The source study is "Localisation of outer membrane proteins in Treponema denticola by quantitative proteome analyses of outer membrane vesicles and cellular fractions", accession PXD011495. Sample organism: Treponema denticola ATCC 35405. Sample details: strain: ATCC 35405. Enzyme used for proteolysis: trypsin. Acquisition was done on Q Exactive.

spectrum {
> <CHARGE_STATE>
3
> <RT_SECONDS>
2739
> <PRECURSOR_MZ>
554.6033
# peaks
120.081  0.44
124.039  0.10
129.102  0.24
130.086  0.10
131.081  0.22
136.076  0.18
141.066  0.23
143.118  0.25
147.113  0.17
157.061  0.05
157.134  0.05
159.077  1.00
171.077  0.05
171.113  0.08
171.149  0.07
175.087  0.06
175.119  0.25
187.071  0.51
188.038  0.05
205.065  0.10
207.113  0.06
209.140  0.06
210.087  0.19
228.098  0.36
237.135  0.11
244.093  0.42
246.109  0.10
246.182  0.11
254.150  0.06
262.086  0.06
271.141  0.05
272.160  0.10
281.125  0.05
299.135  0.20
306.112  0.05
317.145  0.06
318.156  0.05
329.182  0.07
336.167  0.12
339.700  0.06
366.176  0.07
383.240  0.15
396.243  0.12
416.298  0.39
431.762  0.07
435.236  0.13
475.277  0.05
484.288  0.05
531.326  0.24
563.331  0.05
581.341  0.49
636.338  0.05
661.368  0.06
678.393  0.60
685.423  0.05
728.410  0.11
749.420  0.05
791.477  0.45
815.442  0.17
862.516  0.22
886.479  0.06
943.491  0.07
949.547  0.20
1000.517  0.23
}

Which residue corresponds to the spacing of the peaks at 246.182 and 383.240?
Between the peaks lies a gap of 137.058, matching histidine (H), for which the residue mass is 137.059.

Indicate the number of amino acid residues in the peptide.
It contains 17 residues.

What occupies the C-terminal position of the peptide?
Lysine, i.e. K.

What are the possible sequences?
DAGITGM[Oxidation]GGASFPTHVK
Confidence in the match: near certain

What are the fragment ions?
{"a2+": 159.077, "b2+": 187.071, "y5+": 581.341, "Imm-F": 120.081, "b3+": 244.093, "y1-H2O+": 129.102, "y10+": 1000.517, "y7+": 815.442, "y1+": 147.113, "y3+": 383.240, "internal PTHV": 435.236, "internal PTH": 336.167, "y2+": 246.182, "y6+": 728.410, "y1-NH3+": 130.086, "internal GIT": 272.160, "internal GITG": 329.182, "y8+": 886.479, "internal GM[Oxidation]G": 262.086, "internal GIT-H2O": 254.150, "internal PTH-H2O": 318.156, "y4+": 484.288, "internal TGM[Oxidation]": 306.112, "y5-H2O+": 563.331}

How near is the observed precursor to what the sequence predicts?
From the calculated m/z, 554.6032, an error of +0.1 ppm follows.

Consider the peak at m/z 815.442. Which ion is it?
m/z 815.442 is assigned as y7+, that is, the last 7 residues (SFPTHVK), charge 1+.

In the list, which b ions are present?
b2 and b3.

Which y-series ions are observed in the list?
y1, y2, y3, y4, y5, y6, y7, y8 and y10.